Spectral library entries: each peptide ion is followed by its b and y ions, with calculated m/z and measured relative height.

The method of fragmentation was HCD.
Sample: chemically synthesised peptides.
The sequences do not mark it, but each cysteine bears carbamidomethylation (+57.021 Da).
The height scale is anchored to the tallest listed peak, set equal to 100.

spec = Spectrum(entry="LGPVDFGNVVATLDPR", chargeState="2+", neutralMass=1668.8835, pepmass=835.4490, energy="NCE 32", Mz=np.array([175.119, 268.166, 272.172, 367.234, 387.199, 482.261, 500.283, 601.330, 629.329, 672.367, 750.396, 771.436, 778.907, 800.394, 870.504, 899.462, 984.547, 998.531, 1041.569, 1188.637, 1303.664, 1398.726, 1402.733]), abundance=np.array([3, 7, 100, 3, 1, 6, 1, 5, 2, 7, 4, 11, 1, 1, 4, 4, 3, 2, 12, 8, 10, 3, 2]), ann=["y1", "b3", "y2", "b4", "y3", "b5", "y4", "y5", "b6", "y6", "y14(2+)", "y7", "y15(2+)", "b8", "y8", "b9", "y9", "b10", "y10", "y11", "y12", "b14", "y13"])

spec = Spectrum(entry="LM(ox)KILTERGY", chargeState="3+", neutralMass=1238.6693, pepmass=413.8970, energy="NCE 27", Mz=np.array([182.081, 195.114, 239.103, 251.657, 261.127, 308.199, 313.151, 369.693, 389.222, 395.204, 423.244, 490.282, 502.306, 524.246, 563.800, 615.390, 625.294, 738.378, 851.462]), abundance=np.array([2, 2, 2, 1, 13, 2, 9, 6, 23, 12, 3, 20, 26, 41, 77, 2, 100, 42, 24]), ann=["y1", "b3(2+)", "y2", "b4(2+)", "b2", "b5(2+)", "y5(2+)", "y6(2+)", "b3", "y3", "b7(2+)", "y8(2+)", "b4", "y4", "y9(2+)", "b5", "y5", "y6", "y7"])

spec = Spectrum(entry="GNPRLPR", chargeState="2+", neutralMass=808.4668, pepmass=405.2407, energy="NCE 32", Mz=np.array([172.072, 175.119, 272.172, 319.708, 376.730, 385.256, 425.226, 538.310, 635.362]), abundance=np.array([74, 89, 57, 100, 11, 49, 32, 15, 15]), ann=["b2", "y1", "y2", "y5(2+)", "y6(2+)", "y3", "b4", "b5", "b6"])

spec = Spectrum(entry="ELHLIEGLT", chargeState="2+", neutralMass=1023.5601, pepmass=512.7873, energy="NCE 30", Mz=np.array([120.066, 233.150, 243.134, 380.193, 396.716, 493.277, 606.361, 735.404, 792.425, 905.509]), abundance=np.array([100, 9, 2, 33, 3, 41, 25, 14, 80, 23]), ann=["y1", "y2", "b2", "b3", "b7(2+)", "b4", "b5", "b6", "b7", "b8"])

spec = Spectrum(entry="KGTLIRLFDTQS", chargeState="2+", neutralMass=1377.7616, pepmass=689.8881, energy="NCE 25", Mz=np.array([106.050, 186.124, 234.108, 287.171, 335.156, 400.255, 450.183, 465.300, 513.340, 522.814, 573.338, 597.251, 625.841, 637.367, 669.441, 710.336, 782.525, 866.437, 929.593, 979.521, 1044.620, 1092.605, 1145.668, 1193.652, 1250.674]), abundance=np.array([1, 7, 12, 3, 14, 5, 3, 3, 6, 20, 16, 3, 1, 100, 6, 2, 7, 11, 12, 12, 25, 6, 14, 8, 25]), ann=["y1", "b2", "y2", "b3", "y3", "b4", "y4", "b8(2+)", "b5", "b9(2+)", "b10(2+)", "y5", "y11(2+)", "b11(2+)", "b6", "y6", "b7", "y7", "b8", "y8", "b9", "y9", "b10", "y10", "y11"])

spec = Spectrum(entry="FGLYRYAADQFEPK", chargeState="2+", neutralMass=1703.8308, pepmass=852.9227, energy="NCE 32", Mz=np.array([147.113, 205.097, 244.166, 318.181, 373.208, 520.277, 529.259, 593.288, 637.346, 648.335, 666.822, 763.362, 834.399, 871.446, 942.483, 1057.510, 1185.569, 1332.637, 1461.680]), abundance=np.array([14, 3, 100, 2, 3, 4, 6, 6, 4, 5, 2, 3, 3, 4, 6, 43, 23, 12, 67]), ann=["y1", "b2", "y2", "b3", "y3", "y4", "b9(2+)", "b10(2+)", "b5", "y5", "b11(2+)", "y6", "y7", "b7", "b8", "b9", "b10", "b11", "b12"])

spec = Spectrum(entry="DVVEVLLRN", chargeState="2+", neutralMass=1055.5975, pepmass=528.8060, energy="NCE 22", Mz=np.array([133.061, 215.103, 289.162, 314.171, 372.224, 402.246, 421.758, 443.214, 462.779, 471.293, 515.330, 542.282, 614.398, 655.366, 743.441, 768.450, 842.509, 924.551]), abundance=np.array([54, 100, 37, 61, 2, 56, 92, 49, 57, 1, 75, 38, 69, 23, 99, 9, 71, 52]), ann=["y1", "b2", "y2", "b3", "y6(2+)", "y3", "y7(2+)", "b4", "b8(2+)", "y8(2+)", "y4", "b5", "y5", "b6", "y6", "b7", "y7", "b8"])

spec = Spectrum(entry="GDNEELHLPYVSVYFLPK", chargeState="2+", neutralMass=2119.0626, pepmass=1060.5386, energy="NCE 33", Mz=np.array([147.113, 244.166, 287.099, 357.250, 416.141, 504.318, 545.184, 634.301, 658.268, 667.381, 677.817, 727.352, 731.908, 766.450, 795.327, 808.883, 853.482, 882.417, 908.411, 952.550, 974.514, 1168.527, 1212.666, 1267.595, 1325.750, 1354.627, 1453.696, 1462.809, 1616.759, 1763.828, 1876.912]), abundance=np.array([11, 100, 2, 13, 4, 8, 6, 4, 8, 8, 7, 3, 2, 2, 43, 2, 5, 2, 56, 2, 2, 4, 36, 6, 8, 4, 5, 7, 4, 5, 5]), ann=["y1", "y2", "b3", "y3", "b4", "y4", "b5", "b11(2+)", "b6", "y5", "b12(2+)", "b13(2+)", "y12(2+)", "y6", "b7", "b14(2+)", "y7", "b15(2+)", "b8", "y8", "y16(2+)", "b10", "y10", "b11", "y11", "b12", "b13", "y12", "b14", "b15", "b16"])

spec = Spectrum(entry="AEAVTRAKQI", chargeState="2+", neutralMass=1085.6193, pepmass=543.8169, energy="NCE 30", Mz=np.array([132.102, 201.087, 260.160, 272.124, 371.193, 408.259, 414.240, 443.777, 459.293, 478.270, 508.298, 615.394, 628.341, 716.441, 815.510, 827.473, 886.547]), abundance=np.array([4, 85, 32, 66, 6, 13, 8, 70, 4, 85, 19, 11, 6, 70, 34, 100, 91]), ann=["y1", "b2", "y2", "b3", "b4", "y7(2+)", "b8(2+)", "y8(2+)", "y4", "b9(2+)", "y9(2+)", "y5", "b6", "y6", "y7", "b8", "y8"])

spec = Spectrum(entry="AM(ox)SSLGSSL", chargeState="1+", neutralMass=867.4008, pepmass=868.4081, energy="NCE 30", Mz=np.array([219.080, 219.134, 306.112, 363.187, 393.144, 476.271, 506.228]), abundance=np.array([100, 23, 42, 32, 58, 70, 52]), ann=["b2", "y2", "b3", "y4", "b4", "y5", "b5"])